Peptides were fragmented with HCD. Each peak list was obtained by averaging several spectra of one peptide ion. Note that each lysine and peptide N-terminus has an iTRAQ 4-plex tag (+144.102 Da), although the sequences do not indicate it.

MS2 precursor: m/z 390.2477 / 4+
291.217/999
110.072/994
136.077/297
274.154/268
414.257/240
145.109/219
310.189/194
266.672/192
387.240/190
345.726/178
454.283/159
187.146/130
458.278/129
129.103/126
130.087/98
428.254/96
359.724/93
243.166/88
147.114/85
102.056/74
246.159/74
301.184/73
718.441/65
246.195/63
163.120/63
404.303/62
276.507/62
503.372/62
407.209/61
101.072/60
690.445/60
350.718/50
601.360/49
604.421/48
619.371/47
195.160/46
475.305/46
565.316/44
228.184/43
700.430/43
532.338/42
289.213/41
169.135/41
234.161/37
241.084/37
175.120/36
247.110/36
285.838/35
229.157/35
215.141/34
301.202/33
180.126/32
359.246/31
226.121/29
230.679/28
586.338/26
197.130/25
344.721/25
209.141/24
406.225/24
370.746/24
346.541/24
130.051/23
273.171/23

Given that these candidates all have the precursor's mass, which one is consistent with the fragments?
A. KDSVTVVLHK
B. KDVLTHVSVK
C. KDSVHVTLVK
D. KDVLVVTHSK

Candidate C, KDSVHVTLVK. Matched b and y ions by option: 7 for A, 3 for B, 11 for C and 3 for D.

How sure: 99%
Annotated peaks:
291.217 → y1
503.372 → y3
604.421 → y4
532.338 → b2
266.672 → b2^2
619.371 → b3
310.189 → b3^2
718.441 → b4
359.724 → b4^2
428.254 → b5^2
285.838 → b5^3
601.360 → b3-18
301.184 → b3-18^2
700.430 → b4-18
350.718 → b4-18^2
690.445 → a4
187.146 → int TL-28
197.130 → int TL-18
215.141 → int TL
110.072 → H immonium
145.109 → whole tag